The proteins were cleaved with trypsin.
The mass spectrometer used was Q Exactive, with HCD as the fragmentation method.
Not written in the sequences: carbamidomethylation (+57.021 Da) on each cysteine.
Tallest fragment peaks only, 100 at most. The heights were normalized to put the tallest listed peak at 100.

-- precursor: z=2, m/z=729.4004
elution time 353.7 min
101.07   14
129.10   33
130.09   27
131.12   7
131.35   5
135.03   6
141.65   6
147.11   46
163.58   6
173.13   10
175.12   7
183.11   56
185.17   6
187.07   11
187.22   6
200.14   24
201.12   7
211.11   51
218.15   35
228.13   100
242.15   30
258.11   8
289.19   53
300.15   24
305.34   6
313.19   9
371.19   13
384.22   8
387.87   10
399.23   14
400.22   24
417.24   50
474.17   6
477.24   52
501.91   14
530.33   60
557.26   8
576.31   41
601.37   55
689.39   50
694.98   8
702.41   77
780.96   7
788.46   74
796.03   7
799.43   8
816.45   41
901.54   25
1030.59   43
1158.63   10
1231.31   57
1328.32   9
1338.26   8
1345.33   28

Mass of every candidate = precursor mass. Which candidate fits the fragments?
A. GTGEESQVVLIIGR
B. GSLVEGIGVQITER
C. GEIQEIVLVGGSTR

Option: C; peptide: GEIQEIVLVGGSTR.

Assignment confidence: near certain
Peaks accounted for: imm. Q = 101.07; y(1) = 175.12; b(2) = 187.07; b(3) = 300.15; internal-EIQ = 371.19; y(5) = 477.24; b(5) = 557.26; y(6) = 576.31; y(7) = 689.39; y(8) = 788.46; y(9) = 901.54; y(10) = 1030.59; y(11) = 1158.63